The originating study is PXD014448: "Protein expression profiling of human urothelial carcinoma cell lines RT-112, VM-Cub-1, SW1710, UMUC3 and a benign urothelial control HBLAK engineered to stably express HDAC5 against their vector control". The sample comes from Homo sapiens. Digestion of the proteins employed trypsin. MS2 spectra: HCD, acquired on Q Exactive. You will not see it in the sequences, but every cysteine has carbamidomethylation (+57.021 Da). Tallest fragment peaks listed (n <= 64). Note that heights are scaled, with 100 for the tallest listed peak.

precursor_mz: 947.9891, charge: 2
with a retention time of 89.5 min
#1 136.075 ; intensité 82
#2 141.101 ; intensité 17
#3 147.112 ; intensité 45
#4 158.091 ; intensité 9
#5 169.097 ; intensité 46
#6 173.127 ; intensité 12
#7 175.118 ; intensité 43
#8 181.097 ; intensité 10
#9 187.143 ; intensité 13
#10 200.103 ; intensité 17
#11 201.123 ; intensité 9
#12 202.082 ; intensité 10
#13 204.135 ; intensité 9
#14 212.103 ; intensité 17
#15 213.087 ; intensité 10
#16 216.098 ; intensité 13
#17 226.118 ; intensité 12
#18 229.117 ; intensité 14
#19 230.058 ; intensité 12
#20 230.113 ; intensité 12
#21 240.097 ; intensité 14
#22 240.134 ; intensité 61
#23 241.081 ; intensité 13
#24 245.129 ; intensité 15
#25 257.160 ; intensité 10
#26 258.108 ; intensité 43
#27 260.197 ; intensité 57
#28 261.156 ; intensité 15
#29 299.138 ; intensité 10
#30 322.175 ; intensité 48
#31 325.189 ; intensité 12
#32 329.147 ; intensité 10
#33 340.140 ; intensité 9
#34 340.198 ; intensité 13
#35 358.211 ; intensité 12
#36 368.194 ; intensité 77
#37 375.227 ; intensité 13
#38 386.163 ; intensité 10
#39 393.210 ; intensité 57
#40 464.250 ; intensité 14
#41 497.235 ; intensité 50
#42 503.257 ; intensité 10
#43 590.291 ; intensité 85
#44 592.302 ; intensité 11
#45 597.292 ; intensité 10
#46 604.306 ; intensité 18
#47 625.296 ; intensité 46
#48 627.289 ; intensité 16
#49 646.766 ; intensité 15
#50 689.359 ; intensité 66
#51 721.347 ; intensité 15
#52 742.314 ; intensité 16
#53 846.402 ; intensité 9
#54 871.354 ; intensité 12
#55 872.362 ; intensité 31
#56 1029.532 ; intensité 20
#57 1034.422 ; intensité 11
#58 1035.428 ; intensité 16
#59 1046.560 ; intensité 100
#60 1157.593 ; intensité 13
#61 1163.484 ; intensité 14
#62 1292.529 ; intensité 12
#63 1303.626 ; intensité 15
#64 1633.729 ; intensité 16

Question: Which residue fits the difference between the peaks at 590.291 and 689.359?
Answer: A residue mass of 99.068, that of valine (V), matches the observed gap of 99.068.

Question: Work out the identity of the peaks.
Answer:
147.112: y_1
240.134: int(PAA)
261.156: y_2
322.175: b_3
329.147: int(AQE)
358.211: int(PFI)
368.194: int(PAAQ)
386.163: int(QEQ)
393.210: b_4
464.250: b_5
497.235: int(PAAQE)
503.257: y_4
590.291: y_5
592.302: b_6
625.296: int(PAAQEQ)
689.359: y_6
721.347: b_7
1029.532: y_9-NH3
1046.560: y_9
1157.593: y_10-NH3

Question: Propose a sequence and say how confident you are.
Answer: [Gln->pyro-Glu]-QIPAAQEQPFIVSNQNK
P(correct): 0.99

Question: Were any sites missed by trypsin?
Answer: It has none.

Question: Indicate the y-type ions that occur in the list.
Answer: y1, y2, y4, y5, y6 and y9.